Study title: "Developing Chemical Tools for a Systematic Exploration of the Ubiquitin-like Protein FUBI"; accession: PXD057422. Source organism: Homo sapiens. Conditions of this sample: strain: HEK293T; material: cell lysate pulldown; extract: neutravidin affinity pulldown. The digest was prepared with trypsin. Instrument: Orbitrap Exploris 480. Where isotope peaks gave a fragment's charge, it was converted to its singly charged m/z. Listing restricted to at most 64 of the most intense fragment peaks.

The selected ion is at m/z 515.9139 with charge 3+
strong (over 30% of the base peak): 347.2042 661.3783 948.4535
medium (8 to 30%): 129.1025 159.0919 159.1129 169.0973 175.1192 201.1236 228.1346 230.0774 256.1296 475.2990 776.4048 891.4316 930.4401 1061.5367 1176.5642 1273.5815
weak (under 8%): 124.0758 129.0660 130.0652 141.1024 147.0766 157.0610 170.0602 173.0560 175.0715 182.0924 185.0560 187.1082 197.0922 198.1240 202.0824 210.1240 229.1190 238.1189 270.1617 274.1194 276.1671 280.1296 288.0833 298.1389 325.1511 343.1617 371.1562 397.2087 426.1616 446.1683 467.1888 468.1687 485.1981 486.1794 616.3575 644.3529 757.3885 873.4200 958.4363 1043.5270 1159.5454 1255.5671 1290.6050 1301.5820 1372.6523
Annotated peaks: 175.1192 [y1], 276.1671 [y2], 347.2042 [y3], 475.2990 [y4], 661.3783 [y5], 776.4048 [y6], 891.4316 [y7], 948.4535 [y8], 1061.5367 [y9], 1176.5642 [y10], 1290.6050 [y11], 157.0610 [b2], 256.1296 [b3], 485.1981 [b5], 644.3529 [y5-NH3], 873.4200 [y7-H2O], 930.4401 [y8-H2O], 1043.5270 [y9-H2O], 1159.5454 [y10-NH3], 1273.5815 [y11-NH3], 1372.6523 [y12-NH3], 238.1189 [b3-H2O], 467.1888 [b5-H2O], 468.1687 [b5-NH3], 129.0660 [a2], 228.1346 [a3], 159.1129 [internal SV-CO], 169.0973 [internal SV-H2O], 173.0560 [internal GD], 187.1082 [internal SV], 201.1236 [internal DI-CO], 202.0824 [internal ND-CO], 229.1190 [internal DI], 230.0774 [internal ND], 288.0833 [internal GDD], 343.1617 [internal NDI], 159.0919 [imm(W)]
Assignment: S[-18.0106]SVNDIGDDWKATR
Estimated probability: 0.40
Next best: SS[-18.0106]VNDIGDDWKATR (0.40); SSVND[-18.0106]IGDDWKATR (0.05); anything else (0.15)
The site of the modification is ambiguous.
Protein: Avidin (AVD, P02701) | Residues: 125-138 | Observed mass: 1544.720 Da